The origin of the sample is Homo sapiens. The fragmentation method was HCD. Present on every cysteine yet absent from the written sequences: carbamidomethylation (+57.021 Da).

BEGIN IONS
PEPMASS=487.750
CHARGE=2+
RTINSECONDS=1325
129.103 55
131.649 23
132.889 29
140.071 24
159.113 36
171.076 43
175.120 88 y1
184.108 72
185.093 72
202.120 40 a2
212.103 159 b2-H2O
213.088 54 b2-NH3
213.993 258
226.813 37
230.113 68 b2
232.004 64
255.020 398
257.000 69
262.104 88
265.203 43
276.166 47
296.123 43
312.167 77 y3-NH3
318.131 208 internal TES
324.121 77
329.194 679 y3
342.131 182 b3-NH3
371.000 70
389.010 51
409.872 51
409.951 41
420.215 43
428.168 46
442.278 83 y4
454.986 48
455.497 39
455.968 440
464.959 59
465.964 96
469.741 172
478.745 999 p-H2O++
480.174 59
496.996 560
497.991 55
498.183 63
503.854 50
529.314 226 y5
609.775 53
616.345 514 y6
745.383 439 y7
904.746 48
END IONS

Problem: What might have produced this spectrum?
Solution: QTESSLPGR [high]

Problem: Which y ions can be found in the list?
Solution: y1, y3, y4, y5, y6 and y7.

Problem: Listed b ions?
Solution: b2.

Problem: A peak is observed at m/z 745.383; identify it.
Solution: m/z 745.383 is assigned as y7, that is, the last 7 residues (ESSLPGR), charge 1+.